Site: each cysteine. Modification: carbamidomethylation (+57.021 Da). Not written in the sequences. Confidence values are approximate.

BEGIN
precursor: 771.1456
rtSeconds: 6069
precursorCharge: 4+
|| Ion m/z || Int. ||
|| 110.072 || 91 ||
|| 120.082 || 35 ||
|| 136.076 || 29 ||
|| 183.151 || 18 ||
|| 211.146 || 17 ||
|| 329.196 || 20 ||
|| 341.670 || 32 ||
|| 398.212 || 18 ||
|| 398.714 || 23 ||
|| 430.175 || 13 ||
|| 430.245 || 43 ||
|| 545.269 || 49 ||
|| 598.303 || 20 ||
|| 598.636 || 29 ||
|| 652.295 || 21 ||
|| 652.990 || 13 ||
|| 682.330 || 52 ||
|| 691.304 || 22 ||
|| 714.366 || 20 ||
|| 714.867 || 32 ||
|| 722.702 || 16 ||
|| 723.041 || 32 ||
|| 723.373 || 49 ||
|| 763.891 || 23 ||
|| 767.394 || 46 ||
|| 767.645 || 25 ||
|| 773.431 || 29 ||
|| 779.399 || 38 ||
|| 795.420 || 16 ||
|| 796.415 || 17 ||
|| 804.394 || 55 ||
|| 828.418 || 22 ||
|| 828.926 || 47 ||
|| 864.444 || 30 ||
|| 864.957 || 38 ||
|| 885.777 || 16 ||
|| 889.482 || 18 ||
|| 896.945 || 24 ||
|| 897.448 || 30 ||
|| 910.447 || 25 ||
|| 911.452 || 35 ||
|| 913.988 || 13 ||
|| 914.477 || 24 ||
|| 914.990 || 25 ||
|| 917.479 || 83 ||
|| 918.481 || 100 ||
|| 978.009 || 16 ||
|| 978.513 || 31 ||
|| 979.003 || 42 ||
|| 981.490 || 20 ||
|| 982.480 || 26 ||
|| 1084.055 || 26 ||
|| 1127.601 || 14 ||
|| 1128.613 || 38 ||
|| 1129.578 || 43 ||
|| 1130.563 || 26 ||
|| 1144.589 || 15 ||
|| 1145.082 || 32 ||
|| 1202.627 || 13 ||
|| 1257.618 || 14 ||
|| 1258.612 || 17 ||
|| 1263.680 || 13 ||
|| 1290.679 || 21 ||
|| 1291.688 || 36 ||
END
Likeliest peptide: EREEFLIPIYHQVAVQ[+0.9840]FADLHDTPGR (confidence 0.60); alternatively EREEFLIPIYHQ[+0.9840]VAVQFADLHDTPGR (confidence 0.20); alternatively EREEFLIPIYHQVAVQFADLHDTPGR picked at isotope +1 (confidence 0.10)
Species: Homo sapiens | Precursor neutral mass: 3080.553 Da
Matched peaks for the first candidate:
y3	329.196
y4	430.245
y5	545.269
y6	682.330
y6^2+	341.670
y7	795.420
y7^2+	398.212
y8	910.447
y9	981.490
y14^2+	763.891
b5	691.304
b6	804.394
b7	917.479
b9	1127.601
b10	1290.679
b11^2+	714.366
a7	889.482
H immonium	110.072
F immonium	120.082
Y immonium	136.076
b11^2+ isotope	714.867

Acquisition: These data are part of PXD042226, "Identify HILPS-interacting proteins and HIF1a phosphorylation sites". The specimen is from Homo sapiens. Experimental condition: material: RNA pull-down eluate; treatment: bait: biotinylated antisense HILPS RNA (control). Digestion of the proteins employed trypsin. Mass spectrometer Q Exactive, fragmentation HCD.